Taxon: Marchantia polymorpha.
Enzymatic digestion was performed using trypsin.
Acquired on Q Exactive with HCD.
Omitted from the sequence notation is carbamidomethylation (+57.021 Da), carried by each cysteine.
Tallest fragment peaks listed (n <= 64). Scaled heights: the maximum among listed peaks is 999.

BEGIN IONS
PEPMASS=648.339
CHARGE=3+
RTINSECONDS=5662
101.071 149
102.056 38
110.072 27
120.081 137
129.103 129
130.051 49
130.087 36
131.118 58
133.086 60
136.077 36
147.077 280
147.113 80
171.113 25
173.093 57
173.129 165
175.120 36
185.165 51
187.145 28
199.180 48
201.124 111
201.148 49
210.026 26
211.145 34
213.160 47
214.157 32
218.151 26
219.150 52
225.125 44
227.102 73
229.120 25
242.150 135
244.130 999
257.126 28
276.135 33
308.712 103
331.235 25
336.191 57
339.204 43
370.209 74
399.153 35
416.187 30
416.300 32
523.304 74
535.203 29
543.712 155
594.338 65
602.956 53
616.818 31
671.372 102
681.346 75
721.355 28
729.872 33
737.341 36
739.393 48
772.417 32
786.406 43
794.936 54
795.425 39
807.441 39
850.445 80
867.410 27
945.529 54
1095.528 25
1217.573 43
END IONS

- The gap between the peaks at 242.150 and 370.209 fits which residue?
  The spacing comes out at 128.059. That corresponds to glutamine (Q), residue mass 128.059.

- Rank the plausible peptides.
    LQQLSQKHPGDEPLQPQ, probability 99%

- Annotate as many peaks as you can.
  - 101.071: immonium Q
- 102.056: immonium E
- 110.072: immonium H
- 130.051: y1-NH3
- 147.077: y1
- 173.129: LS-CO internal
- 201.124: LS internal
- 211.145: PL internal
- 214.157: a2
- 225.125: b2-NH3
- 227.102: y2-NH3
- 242.150: b2
- 244.130: y2
- 257.126: QQ internal
- 339.204: PLQ internal
- 370.209: b3
- 399.153: PGDE internal
- 681.346: b12++
- 721.355: b13-NH3++
- 729.872: b13++
- 850.445: b15++
- 945.529: b8-H2O

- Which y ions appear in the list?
  y1 and y2.

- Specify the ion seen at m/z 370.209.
  m/z 370.209 is assigned as b3, that is, the first 3 residues (LQQ), charge 1+.

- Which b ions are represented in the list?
  b2, b3, b12, b13 and b15.

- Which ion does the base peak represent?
  That peak, m/z 244.130, is y2: the last 2 residues (PQ), charge 1+.